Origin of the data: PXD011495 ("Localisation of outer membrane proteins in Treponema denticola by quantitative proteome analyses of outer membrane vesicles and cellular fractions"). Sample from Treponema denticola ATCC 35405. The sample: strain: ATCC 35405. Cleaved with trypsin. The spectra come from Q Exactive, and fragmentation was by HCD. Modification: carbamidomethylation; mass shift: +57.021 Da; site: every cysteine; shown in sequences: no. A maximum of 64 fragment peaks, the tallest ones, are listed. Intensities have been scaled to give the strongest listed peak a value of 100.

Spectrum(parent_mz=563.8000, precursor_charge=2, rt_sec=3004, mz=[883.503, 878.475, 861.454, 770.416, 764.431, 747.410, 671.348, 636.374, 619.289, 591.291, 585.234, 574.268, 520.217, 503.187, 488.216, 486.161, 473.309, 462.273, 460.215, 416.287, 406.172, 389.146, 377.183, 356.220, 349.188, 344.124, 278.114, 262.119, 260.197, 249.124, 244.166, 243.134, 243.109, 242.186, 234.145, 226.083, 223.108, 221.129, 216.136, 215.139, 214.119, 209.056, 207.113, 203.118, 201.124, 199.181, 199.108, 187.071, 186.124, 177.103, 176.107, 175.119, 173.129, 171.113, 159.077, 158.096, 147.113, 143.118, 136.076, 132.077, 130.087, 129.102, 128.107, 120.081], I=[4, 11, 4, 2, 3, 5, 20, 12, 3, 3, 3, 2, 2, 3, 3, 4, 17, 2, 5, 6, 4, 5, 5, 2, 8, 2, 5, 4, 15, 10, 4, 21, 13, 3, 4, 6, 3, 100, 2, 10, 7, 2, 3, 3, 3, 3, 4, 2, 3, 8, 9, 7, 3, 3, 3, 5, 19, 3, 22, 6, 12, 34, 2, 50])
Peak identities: 147.113 (y1); 260.197 (y2); 416.287 (y4); 473.309 (y5); 636.374 (y6); 764.431 (y7); 878.475 (y8); 249.124 (b2); 129.102 (y1-18); 130.087 (y1-17); 242.186 (y2-18); 747.410 (y7-17); 861.454 (y8-17); 221.129 (a2); 214.119 (internal GGV); 243.109 (internal NQ); 262.119 (internal FN); 278.114 (internal YGG); 377.183 (internal YGGV); 406.172 (internal NQY); 120.081 (immonium F); 136.076 (immonium Y)
First choice: TFNQYGGVLK, 0.99
Theoretical neutral mass: 1125.5819 Da
Intensity explained: 65%
Species: Treponema denticola
Neutral mass: 1125.585 Da
Likely co-fragmented peptide: IELVPNSPTR/2 at m/z 563.32, with 175.119 (y1); 243.134 (b2); 356.220 (b3); 671.348 (y6); 770.416 (y7); 883.503 (y8)